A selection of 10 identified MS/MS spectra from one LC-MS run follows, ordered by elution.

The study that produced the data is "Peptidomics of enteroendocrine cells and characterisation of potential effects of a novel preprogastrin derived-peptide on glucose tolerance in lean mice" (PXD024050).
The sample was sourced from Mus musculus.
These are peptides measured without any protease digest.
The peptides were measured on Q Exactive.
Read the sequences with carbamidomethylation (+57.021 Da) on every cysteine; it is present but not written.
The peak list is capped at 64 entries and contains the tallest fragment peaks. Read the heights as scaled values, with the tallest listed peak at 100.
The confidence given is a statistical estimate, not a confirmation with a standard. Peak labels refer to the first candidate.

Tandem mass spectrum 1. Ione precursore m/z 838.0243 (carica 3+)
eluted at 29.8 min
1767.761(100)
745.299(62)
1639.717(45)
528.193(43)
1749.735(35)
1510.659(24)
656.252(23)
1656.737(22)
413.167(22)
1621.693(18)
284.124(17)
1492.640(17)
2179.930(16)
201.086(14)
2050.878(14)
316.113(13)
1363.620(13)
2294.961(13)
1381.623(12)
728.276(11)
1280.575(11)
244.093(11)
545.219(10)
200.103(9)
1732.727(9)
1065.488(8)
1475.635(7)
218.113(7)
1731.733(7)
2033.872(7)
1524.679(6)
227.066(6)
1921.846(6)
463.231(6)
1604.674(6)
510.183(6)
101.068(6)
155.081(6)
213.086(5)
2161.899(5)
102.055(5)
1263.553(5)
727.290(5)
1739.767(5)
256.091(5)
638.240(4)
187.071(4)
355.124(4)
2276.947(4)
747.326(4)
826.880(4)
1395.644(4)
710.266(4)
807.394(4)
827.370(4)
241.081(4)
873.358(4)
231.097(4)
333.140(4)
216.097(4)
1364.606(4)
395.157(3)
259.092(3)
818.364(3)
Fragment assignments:
102.06,imm(E)
155.08,internal PG
187.07,internal GE
200.10,y2-H2O
201.09,y2-NH3
213.09,b2
216.10,internal TN
218.11,y2
231.10,internal ET
241.08,internal EE-H2O
244.09,internal DQ
259.09,internal EE
284.12,internal PGE
316.11,y3-NH3
333.14,y3
413.17,internal PGEE
463.23,b4
528.19,internal PGEED
656.25,internal PGEEDQ
727.29,y7-H2O
728.28,y7-NH3
745.30,y7
747.33,b13-NH3 2+
807.39,b7
873.36,y8
1065.49,b9
1263.55,b11-NH3
1280.58,b11
1363.62,b12-H2O
1364.61,b12-NH3
1381.62,b12
1492.64,b13-H2O
1510.66,b13
1621.69,b14-H2O
1639.72,b14
1739.77,a15
1749.74,b15-H2O
1767.76,b15
1921.85,b17
2033.87,b18-NH3
2050.88,b18
2161.90,b19-H2O
2179.93,b19
2276.95,b20-H2O
2294.96,b20
Peptide matches:
- DPIHKTDEETNTEEQPGEEDQA (firm, 99%)
Calculated monoisotopic mass: 2511.0521 Da

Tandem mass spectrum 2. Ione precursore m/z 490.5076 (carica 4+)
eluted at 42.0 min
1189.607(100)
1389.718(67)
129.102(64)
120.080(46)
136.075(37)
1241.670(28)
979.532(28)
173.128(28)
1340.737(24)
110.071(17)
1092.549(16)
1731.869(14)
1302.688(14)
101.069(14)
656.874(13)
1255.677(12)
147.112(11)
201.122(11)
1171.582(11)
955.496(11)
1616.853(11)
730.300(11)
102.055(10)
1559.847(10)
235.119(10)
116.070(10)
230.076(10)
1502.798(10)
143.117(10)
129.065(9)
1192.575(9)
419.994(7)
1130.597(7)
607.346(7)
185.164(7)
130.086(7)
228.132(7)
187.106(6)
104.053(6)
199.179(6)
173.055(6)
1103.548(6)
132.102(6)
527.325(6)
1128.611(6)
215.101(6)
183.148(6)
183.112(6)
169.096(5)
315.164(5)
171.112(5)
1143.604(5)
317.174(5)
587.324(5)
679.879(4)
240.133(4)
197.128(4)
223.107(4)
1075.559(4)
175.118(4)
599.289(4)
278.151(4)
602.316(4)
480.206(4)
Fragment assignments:
101.07,a2
110.07,imm(H)
120.08,imm(F)
129.07,b2
136.08,imm(Y)
143.12,internal AV-CO
171.11,internal AV
173.06,internal DG
173.13,internal LS-CO
183.11,internal LS-H2O
187.11,internal VD-CO
201.12,internal LS
215.10,internal VD
228.13,b3
230.08,internal DGG
235.12,internal PH
315.16,internal GGLS
955.50,y8
1092.55,y9
1171.58,y10-H2O
1189.61,y10
1192.58,b13
1302.69,y11
1389.72,y12
1502.80,y13
1559.85,y14
1616.85,y15
1731.87,y16
Peptide matches:
- GAVDGGLSIPHSTKRFPGY (firm, 99%)
Calculated monoisotopic mass: 1958.0010 Da | Organism: Mus musculus

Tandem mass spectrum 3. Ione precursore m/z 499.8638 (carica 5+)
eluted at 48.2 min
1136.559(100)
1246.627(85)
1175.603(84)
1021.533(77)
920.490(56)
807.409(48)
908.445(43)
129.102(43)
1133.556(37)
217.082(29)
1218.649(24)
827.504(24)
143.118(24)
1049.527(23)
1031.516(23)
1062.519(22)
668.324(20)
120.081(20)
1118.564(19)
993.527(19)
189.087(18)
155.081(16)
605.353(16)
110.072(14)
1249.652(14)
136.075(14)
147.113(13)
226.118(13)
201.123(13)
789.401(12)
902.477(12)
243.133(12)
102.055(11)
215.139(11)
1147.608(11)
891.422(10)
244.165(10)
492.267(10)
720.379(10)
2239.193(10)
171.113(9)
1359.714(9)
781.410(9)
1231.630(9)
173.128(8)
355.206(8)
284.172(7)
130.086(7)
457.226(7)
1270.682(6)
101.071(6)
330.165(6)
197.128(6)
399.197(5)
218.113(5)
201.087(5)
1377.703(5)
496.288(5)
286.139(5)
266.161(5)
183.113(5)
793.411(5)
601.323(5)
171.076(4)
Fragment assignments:
102.06,imm(E)
110.07,imm(H)
129.10,y1-H2O
130.09,y1-NH3
143.12,internal AV-CO
147.11,y1
155.08,internal PG
171.11,internal AV
173.13,internal LS-CO
183.11,b2-NH3
189.09,internal SE-CO
201.12,internal LS
215.14,internal EL-CO
217.08,internal SE
226.12,internal PGA
243.13,internal EL
266.16,y2-H2O
284.17,y2
330.17,internal LSE
355.21,y3
457.23,internal LDDL
492.27,y4
605.35,y5
720.38,y6
789.40,y7-H2O
793.41,b7
807.41,y7
891.42,b8-NH3
902.48,y8-H2O
908.45,b8
920.49,y8
993.53,b19-H2O 2+
1021.53,b9
1031.52,y9-H2O
1049.53,y9
1062.52,b20-NH3 2+
1118.56,b10
1136.56,y10
1147.61,a11
1175.60,b11
1218.65,a12
1231.63,y11-H2O
1246.63,b12
1249.65,y11
1359.71,b13
1377.70,y13
Peptide matches:
- KAVEHLDDLPGALSELSDLHAHK (firm, 99%)
Calculated monoisotopic mass: 2494.2816 Da | Organism: Bos taurus

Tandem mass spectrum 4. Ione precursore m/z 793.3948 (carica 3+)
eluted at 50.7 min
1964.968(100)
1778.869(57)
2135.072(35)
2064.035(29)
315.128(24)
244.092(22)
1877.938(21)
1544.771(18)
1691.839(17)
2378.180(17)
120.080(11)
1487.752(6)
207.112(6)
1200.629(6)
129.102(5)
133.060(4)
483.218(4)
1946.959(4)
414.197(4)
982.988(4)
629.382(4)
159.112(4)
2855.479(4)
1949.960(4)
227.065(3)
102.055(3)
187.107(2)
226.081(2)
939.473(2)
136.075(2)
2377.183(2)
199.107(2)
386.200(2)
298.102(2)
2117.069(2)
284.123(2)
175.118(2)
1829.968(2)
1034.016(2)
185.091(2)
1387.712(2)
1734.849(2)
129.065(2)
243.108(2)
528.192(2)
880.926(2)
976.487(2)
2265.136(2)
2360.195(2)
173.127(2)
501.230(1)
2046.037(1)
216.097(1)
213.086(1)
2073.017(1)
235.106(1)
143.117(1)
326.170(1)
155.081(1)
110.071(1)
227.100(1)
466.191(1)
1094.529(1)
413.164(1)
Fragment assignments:
102.06,imm(E)
120.08,imm(F)
159.11,internal VS-CO
175.12,y1
187.11,internal VS
207.11,internal SF-CO
216.10,a2
226.08,b2-H2O
227.07,b2-NH3
235.11,internal SF
244.09,b2
298.10,b3-NH3
315.13,b3
386.20,a4
414.20,b4
483.22,b5-H2O
501.23,b5
629.38,y5
880.93,y17-H2O 2+
939.47,y18 2+
982.99,y19 2+
1200.63,y11
1487.75,y14
1544.77,y15
1691.84,y16
1778.87,y17
1877.94,y18
1946.96,y19-H2O
1964.97,y19
2046.04,y20-H2O
2064.04,y20
2117.07,y21-H2O
2135.07,y21
Peptide matches:
- DQAVSVSFGGTEGSALQDVAQRR (firm, 99%)
Calculated monoisotopic mass: 2377.1622 Da

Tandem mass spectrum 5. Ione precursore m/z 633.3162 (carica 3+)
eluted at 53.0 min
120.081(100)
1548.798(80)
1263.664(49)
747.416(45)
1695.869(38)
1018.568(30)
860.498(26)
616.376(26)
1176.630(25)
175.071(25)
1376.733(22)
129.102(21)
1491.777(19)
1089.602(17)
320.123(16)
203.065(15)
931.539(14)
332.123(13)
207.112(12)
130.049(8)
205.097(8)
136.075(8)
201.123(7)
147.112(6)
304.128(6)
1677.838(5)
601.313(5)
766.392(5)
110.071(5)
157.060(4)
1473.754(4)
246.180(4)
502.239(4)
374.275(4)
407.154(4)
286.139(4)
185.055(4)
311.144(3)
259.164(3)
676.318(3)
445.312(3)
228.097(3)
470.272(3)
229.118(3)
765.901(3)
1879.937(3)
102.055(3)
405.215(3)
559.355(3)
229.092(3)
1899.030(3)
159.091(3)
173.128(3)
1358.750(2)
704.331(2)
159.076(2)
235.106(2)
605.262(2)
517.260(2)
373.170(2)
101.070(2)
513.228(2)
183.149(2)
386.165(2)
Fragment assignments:
120.08,imm(F)
129.10,y1-H2O
147.11,y1
159.08,internal SA
173.13,internal LS-CO
175.07,a2
185.06,b2-H2O
201.12,internal LS
203.07,b2
205.10,internal FG
207.11,internal SF-CO
229.12,internal DL
235.11,internal SF
246.18,y2
286.14,internal GDL
320.12,internal FGD
332.12,b3-H2O
373.17,internal GDLS
374.28,y3
407.15,b4
445.31,y4
559.36,y5
616.38,y6
747.42,y7
765.90,y16-H2O 2+
766.39,y16-NH3 2+
860.50,y8
931.54,y9
1018.57,y10
1089.60,y11
1176.63,y12
1263.66,y13
1358.75,y14-H2O
1473.75,y15-H2O
1491.78,y15
1548.80,y16
1695.87,y17
Peptide matches:
- DSFGDLSSASAIMGNAKVK (firm, 99%)
Calculated monoisotopic mass: 1896.9251 Da

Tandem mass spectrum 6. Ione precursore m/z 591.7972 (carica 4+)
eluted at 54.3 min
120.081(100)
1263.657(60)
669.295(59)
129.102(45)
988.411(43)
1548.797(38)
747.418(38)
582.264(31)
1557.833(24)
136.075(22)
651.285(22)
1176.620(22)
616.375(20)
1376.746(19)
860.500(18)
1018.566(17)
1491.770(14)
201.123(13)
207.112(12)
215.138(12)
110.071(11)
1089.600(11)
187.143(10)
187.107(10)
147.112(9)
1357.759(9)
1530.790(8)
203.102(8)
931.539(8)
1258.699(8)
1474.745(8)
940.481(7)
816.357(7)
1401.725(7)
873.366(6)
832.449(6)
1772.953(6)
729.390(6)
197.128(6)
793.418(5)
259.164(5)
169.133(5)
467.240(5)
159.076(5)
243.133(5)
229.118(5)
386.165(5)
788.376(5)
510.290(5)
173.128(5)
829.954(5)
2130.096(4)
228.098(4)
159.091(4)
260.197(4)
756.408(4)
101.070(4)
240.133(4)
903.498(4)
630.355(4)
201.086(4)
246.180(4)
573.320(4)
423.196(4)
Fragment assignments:
120.08,imm(F)
129.10,y1-H2O
136.08,imm(Y)
147.11,y1
159.08,internal SA
173.13,internal LS-CO
201.12,internal LS
229.12,internal DL
246.18,y2
467.24,b3
582.26,b4
616.38,y6
651.29,b5-H2O
669.30,b5
747.42,y7
816.36,b6
860.50,y8
931.54,y9
988.41,b8
1018.57,y10
1089.60,y11
1176.62,y12
1263.66,y13
1376.75,y14
1474.75,y15-NH3
1491.77,y15
1530.79,y16-H2O
1548.80,y16
Peptide matches:
- RYFDSFGDLSSASAIMGNAKVK (firm, 99%)
Calculated monoisotopic mass: 2363.1580 Da

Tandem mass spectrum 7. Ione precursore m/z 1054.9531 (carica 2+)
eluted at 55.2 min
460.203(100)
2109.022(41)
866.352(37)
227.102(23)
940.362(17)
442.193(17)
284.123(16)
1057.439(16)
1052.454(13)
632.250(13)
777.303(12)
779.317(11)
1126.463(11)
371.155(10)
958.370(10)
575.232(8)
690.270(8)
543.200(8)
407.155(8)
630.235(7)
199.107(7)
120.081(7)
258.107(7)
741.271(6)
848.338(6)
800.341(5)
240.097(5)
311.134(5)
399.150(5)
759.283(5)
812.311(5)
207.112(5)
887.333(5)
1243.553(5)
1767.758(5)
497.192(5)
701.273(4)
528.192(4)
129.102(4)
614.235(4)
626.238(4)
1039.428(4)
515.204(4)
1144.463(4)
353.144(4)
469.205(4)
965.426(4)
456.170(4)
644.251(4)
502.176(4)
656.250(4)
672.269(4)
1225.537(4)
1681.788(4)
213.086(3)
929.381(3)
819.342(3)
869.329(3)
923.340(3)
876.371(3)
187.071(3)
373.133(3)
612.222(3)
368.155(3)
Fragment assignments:
120.08,imm(F)
187.07,internal GE
199.11,internal PE-CO
213.09,internal DP
227.10,internal PE
240.10,b2-H2O
258.11,b2
284.12,internal PEG
311.13,b3-H2O
368.16,b4-H2O
371.16,internal PEGS
373.13,internal EDQ
399.15,internal GDPE
407.16,internal SFGD
442.19,y5-H2O
460.20,y5
497.19,b5-H2O
502.18,internal EEDQ
515.20,b5
575.23,y6
614.24,y7-H2O
626.24,b6-H2O
632.25,y7
644.25,b6
741.27,b7-H2O
759.28,b7
779.32,y8
848.34,y9-H2O
866.35,y9
869.33,b8-H2O
887.33,b8
940.36,b9-H2O
958.37,b9
965.43,y10
1039.43,b10-H2O
1052.45,y11
1057.44,b10
1126.46,b11-H2O
1144.46,b11
1225.54,b12-H2O
1243.55,b12
Peptide matches:
- EQAGEEDQAVSVSFGDPEGSA (firm, 99%)
Calculated monoisotopic mass: 2107.8818 Da | Organism: Mus musculus

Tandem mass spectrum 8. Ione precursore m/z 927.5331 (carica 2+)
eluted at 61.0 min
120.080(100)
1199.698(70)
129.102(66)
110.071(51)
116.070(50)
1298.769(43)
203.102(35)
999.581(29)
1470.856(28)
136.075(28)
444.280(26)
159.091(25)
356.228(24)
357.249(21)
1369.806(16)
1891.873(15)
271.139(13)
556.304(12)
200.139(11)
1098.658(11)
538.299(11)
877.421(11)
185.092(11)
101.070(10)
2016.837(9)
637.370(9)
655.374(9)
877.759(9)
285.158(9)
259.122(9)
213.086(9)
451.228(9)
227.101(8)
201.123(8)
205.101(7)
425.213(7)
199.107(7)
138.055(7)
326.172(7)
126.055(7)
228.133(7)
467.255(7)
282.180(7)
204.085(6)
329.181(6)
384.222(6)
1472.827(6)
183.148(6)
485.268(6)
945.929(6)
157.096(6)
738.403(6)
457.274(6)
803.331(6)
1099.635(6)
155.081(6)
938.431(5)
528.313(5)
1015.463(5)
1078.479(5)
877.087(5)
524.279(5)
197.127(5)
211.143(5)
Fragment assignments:
101.07,imm(Q)
129.10,a2
157.10,b2
183.15,internal PL-CO
185.09,internal SP
201.12,internal VT
211.14,internal PL
228.13,internal GGI
271.14,b4
329.18,internal QSL
356.23,a5
357.25,y3
384.22,b5
444.28,y4
457.27,a6
467.26,b6-H2O
485.27,b6
528.31,a7
538.30,b7-H2O
556.30,b7
637.37,b8-H2O
655.37,b8
738.40,b9-H2O
999.58,y9
1098.66,y10
1199.70,y11
1298.77,y12
1369.81,y13
1470.86,y14
Peptide matches:
- GVGGITAVTVNQSLLSPLK (good, 90%)
Calculated monoisotopic mass: 1853.0622 Da | Organism: Mus musculus

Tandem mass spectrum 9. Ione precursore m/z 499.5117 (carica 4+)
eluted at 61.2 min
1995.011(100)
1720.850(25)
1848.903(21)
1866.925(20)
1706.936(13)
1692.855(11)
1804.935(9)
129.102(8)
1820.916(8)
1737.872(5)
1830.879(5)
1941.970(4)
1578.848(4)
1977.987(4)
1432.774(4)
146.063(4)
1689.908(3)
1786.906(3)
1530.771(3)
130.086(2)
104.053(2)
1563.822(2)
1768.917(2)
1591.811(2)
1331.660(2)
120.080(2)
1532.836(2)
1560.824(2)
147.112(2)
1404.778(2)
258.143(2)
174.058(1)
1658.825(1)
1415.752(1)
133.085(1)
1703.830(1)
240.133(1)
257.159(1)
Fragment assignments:
104.05,imm(M)
120.08,imm(F)
129.10,y1-H2O
130.09,y1-NH3
146.06,a1
147.11,y1
174.06,b1
257.16,y2-H2O
258.14,y2-NH3
1331.66,b10
1563.82,a12
1591.81,b12
1689.91,y13-NH3
1692.86,a13
1703.83,b13-NH3
1706.94,y13
1720.85,b13
1804.94,y14-NH3
1820.92,a14
1848.90,b14
1995.01,p
Peptide matches:
- [+42.0106]-MDGLRQRFERFLEQK (good, 90%)
Calculated monoisotopic mass: 1994.0156 Da | Organism: Mus musculus

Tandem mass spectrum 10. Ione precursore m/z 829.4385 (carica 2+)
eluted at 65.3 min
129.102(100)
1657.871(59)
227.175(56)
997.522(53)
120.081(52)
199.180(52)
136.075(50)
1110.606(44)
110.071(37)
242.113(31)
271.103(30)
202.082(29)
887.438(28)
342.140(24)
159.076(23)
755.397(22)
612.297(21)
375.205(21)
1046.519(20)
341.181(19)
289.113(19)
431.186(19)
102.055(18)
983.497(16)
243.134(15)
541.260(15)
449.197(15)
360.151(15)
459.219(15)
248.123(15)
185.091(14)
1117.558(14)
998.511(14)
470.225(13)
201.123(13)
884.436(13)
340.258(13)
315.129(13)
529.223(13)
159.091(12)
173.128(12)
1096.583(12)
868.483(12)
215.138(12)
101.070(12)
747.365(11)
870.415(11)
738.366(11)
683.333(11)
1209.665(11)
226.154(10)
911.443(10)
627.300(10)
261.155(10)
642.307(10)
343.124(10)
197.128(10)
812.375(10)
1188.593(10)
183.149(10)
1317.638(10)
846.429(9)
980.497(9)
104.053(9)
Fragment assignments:
102.06,imm(E)
199.18,a2
227.18,b2
248.12,y3
271.10,internal SNS-H2O
289.11,internal SNS
340.26,b3
360.15,internal SNSA
431.19,y5-H2O
449.20,y5
738.37,b7-NH3
755.40,b7
868.48,b8
980.50,b9-NH3
997.52,b9
1110.61,b10
1209.67,b11
Peptide matches:
- LILEGNDIELVSNSAA (firm, 99%)
Calculated monoisotopic mass: 1656.8570 Da